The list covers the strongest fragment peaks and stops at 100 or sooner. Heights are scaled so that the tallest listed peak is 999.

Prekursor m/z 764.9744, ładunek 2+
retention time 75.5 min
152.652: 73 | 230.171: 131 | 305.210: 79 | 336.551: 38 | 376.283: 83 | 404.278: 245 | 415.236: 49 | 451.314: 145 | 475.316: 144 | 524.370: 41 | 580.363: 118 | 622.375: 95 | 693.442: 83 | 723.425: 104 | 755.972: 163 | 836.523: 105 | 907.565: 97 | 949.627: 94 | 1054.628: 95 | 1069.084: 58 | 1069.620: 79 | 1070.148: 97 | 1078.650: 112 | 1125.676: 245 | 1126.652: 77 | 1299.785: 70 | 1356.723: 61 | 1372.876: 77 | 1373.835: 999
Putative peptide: (tmtpro)-VAFTLLEK(tmtpro)
Match confidence: 0.99
Other candidates: none
PTMs: a TMTpro tag on the N-terminus and a TMTpro tag on K8 | Matched intensity: 50% | Bonds covered: 7 of 7 | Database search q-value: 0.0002 | Observed mass: 1527.934 Da | Order taken from the database: none
Labelled peaks: 451.31 (y1), 580.36 (y2), 693.44 (y3), 907.57 (y5), 1054.63 (y6), 1125.68 (y7), 404.28 (b1), 475.32 (b2), 622.38 (b3), 723.43 (b4), 836.52 (b5), 1078.65 (b7), 376.28 (a1), 755.97 (p-H2O++), 305.21 (cleaved tag)

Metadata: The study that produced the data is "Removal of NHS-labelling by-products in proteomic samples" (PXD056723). The study covers Homo sapiens and Bos taurus. The study develops a post-labelling treatment to reverse over-labelling of serine, threonine and tyrosine residues by NHS-ester isobaric (TMT) reagents, aiming to improve identification and quantitation. A BSA/casein digest was treated with methanol, ammonium hydroxide, hydroxylamine or methylamine, and TMTpro-labelled Expi293 human cell peptides were quenched with Tris, hydroxylamine or methylamine, then pooled and phospho-enriched to test compatibility with phosphopeptides. Conditions of this sample: strain: Expi293; material: cell line tryptic peptides; treatment: Tris quench. Protease used: trypsin. Precursors were fragmented using HCD; instrument: Orbitrap Ascend.